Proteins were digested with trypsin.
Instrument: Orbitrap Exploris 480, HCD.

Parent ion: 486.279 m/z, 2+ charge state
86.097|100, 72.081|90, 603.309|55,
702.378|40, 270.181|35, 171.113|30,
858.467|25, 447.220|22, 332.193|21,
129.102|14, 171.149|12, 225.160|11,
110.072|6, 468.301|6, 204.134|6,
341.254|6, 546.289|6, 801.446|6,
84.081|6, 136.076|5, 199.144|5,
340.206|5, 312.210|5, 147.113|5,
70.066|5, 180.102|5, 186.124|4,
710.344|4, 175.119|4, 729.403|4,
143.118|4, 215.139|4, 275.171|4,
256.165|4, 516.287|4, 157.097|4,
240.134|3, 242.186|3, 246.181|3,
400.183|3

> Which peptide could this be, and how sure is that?
  IGVVGVN(+0.98)GAGK, probability 99%

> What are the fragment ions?
147.113 (y1), 204.134 (y2), 275.171 (y3), 332.193 (y4), 447.220 (y5), 546.289 (y6), 603.309 (y7), 702.378 (y8), 801.446 (y9), 858.467 (y10), 171.113 (b2), 270.181 (b3), 129.102 (y1-H2O), 186.124 (y2-H2O), 143.118 (a2), 242.186 (a3), 157.097 (internal GV), 171.149 (internal VV-CO), 199.144 (internal VV), 256.165 (internal GVV), 72.081 (imm V), 84.081 (imm K-NH3), 86.097 (imm L/I)

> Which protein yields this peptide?
Energy-dependent translational throttle protein EttA (ettA, A1B3K6), residues 37 to 47.

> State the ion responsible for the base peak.
The signal at m/z 86.097 is annotated imm L/I: the immonium ion of leucine or isoleucine.

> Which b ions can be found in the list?
b2 and b3.

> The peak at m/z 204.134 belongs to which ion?
m/z 204.134: y2, the last 2 residues (GK), charge 1+.